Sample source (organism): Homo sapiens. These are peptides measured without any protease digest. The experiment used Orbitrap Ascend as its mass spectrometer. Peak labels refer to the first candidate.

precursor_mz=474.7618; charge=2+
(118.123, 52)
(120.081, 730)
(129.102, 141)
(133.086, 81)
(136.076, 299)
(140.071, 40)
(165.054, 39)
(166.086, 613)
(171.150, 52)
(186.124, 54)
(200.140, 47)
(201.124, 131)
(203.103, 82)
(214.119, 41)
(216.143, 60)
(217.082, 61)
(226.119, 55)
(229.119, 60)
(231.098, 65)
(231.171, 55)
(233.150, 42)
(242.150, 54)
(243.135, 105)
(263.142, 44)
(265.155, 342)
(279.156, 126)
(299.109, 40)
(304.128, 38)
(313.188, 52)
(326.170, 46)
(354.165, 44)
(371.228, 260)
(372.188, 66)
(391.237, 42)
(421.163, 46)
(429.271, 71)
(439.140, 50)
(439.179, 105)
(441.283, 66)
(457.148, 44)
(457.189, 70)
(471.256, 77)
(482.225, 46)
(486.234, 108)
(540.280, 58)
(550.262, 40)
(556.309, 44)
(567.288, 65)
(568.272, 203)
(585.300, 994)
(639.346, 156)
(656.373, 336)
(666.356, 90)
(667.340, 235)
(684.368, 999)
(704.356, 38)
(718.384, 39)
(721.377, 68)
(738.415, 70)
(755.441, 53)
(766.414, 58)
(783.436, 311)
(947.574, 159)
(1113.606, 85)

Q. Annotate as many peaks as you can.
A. 166.086: y1+ +F, 265.155: y2+ +V, 372.188: b4+, 486.234: b5+ +N, 585.300: b6+ +V, 684.368: b7+ +V, 783.436: b8+ +V, 567.288: b6-H2O+, 568.272: b6-NH3+, 666.356: b7-H2O+, 667.340: b7-NH3+, 766.414: b8-NH3+, 656.373: a7+, 755.441: a8+, 186.124: internal-NV-CO, 214.119: internal-NV, 313.188: internal-NVV, 441.283: internal-KNVV, 120.081: Imm-F

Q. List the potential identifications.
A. GADKNVVVF (high, 98%)

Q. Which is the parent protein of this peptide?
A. Pre-mRNA-processing factor 19 (PRPF19, Q9UMS4), residues 241 to 249.